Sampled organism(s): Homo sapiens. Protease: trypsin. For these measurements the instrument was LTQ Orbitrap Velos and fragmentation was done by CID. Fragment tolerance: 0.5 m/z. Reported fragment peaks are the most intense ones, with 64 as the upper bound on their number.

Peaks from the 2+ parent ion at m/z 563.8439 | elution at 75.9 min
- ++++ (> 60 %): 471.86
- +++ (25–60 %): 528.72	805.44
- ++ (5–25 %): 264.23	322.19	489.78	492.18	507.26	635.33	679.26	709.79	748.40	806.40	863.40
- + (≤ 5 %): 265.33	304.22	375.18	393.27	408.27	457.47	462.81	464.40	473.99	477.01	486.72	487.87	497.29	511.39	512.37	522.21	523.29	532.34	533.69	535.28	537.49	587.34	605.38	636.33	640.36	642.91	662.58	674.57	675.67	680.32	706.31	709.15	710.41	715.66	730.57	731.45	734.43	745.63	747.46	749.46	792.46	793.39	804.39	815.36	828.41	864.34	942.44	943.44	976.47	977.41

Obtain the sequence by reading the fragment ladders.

Since the precursor at m/z 563.8439 has charge 2+, its neutral mass is 1125.673 Da.

y series, read from the C-terminus, beginning at water plus a proton (19.018):
y2 264.23: +245.21 = perhaps M + N (order unknown)
y3 393.27: +129.04 = E
y4 522.21: +128.94 = E
y5 635.33: +113.12 = L/I
y6 748.40: +113.07 = L/I
y7 805.44: +57.04 = G
y8 942.44: +137.00 = H
Difference between MH+ and the last y ion: 184.24 = perhaps A + L/I, or P + S (order unknown)

b ladder, read from the N-terminal end, beginning with a proton (1.007):
b ion 322.19: +321.18 = a stretch of undetermined residues
b ion 492.18: +169.99 = perhaps A + V, or G + L/I (order unknown)
b ion 605.38: +113.20 = L/I
b ion 734.43: +129.05 = E
b ion 863.40: +128.97 = E
b ion 976.47: +113.07 = L/I
MH+ minus water minus the last b ion: 132.20 = a stretch of undetermined residues

The steps fix <184.24>HGLLEEL<132.20>, where a mass stands for residues that they leave open. I and L are not distinguished.

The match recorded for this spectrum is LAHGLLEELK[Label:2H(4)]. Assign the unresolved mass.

184.24: LA, 184.121 by calculation
132.20: K[Label:2H(4)], 132.120 by calculation
Calculated mass 1125.670 Da; observed 1125.673 Da.

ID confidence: firm
Fragment annotation:
471.86  y8²⁺
805.44  y7
507.26  y9²⁺
806.40  y7 isotope
863.40  b8
635.33  y5
264.23  y2
322.19  b3
492.18  b5
748.40  y6
522.21  y4
864.34  b8 isotope
734.43  b7
636.33  y5 isotope
942.44  y8
976.47  b9
605.38  b6
749.46  y6 isotope
587.34  b6-H2O
943.44  y8 isotope
731.45  y6-NH3
393.27  y3
523.29  y4 isotope
977.41  b9 isotope